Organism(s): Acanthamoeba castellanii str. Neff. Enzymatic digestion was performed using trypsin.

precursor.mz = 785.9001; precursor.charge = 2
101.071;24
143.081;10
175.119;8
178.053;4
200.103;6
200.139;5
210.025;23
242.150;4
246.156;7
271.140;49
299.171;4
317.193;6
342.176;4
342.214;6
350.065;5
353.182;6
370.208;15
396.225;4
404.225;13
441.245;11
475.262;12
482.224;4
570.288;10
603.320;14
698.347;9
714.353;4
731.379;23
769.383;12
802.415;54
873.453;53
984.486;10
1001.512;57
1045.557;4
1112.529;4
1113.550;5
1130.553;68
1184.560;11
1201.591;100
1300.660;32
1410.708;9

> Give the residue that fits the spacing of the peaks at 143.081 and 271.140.
A gap of 128.059 fits glutamine (Q), residue mass 128.059.

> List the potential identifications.
AAQVAEQAAQQASAAR
Match confidence: 0.99

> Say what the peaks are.
1201.591: y12 | 1130.553: y11 | 1001.512: y10 | 802.415: y8 | 873.453: y9 | 271.140: b3 | 1300.660: y13 | 101.071: imm(Q) | 731.379: y7 | 370.208: b4 | 603.320: y6 | 404.225: y4 | 475.262: y5 | 769.383: b8 | 441.245: b5 | 1184.560: y12-NH3 | 570.288: b6 | 143.081: b2 | 984.486: y10-NH3 | 1410.708: y14-H2O | 698.347: b7 | 175.119: y1 | 246.156: y2 | 317.193: y3 | 200.103: int(AQ) | 342.214: a4 | 353.182: b4-NH3 | 299.171: int(AQV) | 714.353: y7-NH3

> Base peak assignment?
That peak, m/z 1201.591, is y12: the last 12 residues (AEQAAQQASAAR), charge 1+.